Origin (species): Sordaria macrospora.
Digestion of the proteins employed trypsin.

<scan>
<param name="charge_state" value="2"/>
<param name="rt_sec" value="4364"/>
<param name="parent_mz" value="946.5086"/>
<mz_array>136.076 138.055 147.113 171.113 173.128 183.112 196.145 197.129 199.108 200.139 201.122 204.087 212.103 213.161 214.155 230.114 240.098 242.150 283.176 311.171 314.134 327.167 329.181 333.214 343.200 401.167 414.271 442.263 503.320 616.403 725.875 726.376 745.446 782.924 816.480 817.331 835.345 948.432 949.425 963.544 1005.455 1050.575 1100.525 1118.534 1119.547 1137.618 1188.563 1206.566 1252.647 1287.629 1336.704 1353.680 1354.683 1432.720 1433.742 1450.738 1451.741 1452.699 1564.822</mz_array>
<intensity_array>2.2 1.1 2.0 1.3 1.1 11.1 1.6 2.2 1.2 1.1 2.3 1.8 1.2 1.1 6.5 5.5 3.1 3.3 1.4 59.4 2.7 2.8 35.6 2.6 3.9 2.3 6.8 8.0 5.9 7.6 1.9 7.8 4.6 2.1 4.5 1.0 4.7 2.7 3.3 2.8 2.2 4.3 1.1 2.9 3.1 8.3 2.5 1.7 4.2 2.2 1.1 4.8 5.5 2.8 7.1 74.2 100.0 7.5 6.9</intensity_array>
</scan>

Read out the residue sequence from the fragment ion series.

Since the precursor at m/z 946.5086 has charge 2+, its neutral mass is 1891.003 Da.

The y ions, taken from the C-terminus, build up from water plus a proton (19.018):
y1 147.113: +128.095 = K
y3 333.214: +186.101 = a gap consistent with S + V
y5 503.320: +170.106 = a gap consistent with A + V, or G + L/I
y6 616.403: +113.083 = L/I
y7 745.446: +129.043 = E
y8 816.480: +71.034 = A
y9 963.544: +147.064 = F
y10 1050.575: +87.031 = S
y11 1137.618: +87.043 = S
y12 1252.647: +115.029 = D
y13 1353.680: +101.033 = T
y14 1450.738: +97.058 = P
MH+ - last y ion: 441.27 = a gap of unknown composition

b series from the N-terminal end, starting value H+ (1.007):
b2 201.122: +200.115 = a gap consistent with L/I + S, or T + V
b3 329.181: +128.059 = Q
b4 442.263: +113.082 = L/I

The steps fix [200.115 Da]QLPTDSSFAEL[170.106 Da][186.101 Da]K, where a mass stands for residues that they leave open. Leu and Ile weigh the same, so both are written L.

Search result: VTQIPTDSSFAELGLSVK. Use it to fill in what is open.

200.115: VT, 200.116 by calculation
170.106: GL, 170.106 by calculation
186.101: SV, 186.100 by calculation
Total: 1890.994 Da calculated, 1891.003 Da from the precursor.

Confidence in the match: secure
Peak annotations:
y14 iso1: 1451.741
y14: 1450.738
b3-H2O: 311.171
b3: 329.181
b2-H2O: 183.112
y11: 1137.618
b4: 442.263
y6: 616.403
y14-NH3: 1433.742
a4: 414.271
QI-CO internal: 214.155
y5: 503.320
TQ internal: 230.114
y13 iso1: 1354.683
y13: 1353.680
y7: 745.446
y8: 816.480
y10: 1050.575
y12: 1252.647
TQI internal: 343.200
QI internal: 242.150
y14-H2O: 1432.720
y9: 963.544
PTD internal: 314.134
y3: 333.214
b2: 201.122
PTDS internal: 401.167
y1: 147.113
y14++: 725.875
LG internal: 171.113
PT internal: 199.108
TQ-H2O internal: 212.103
a2: 173.128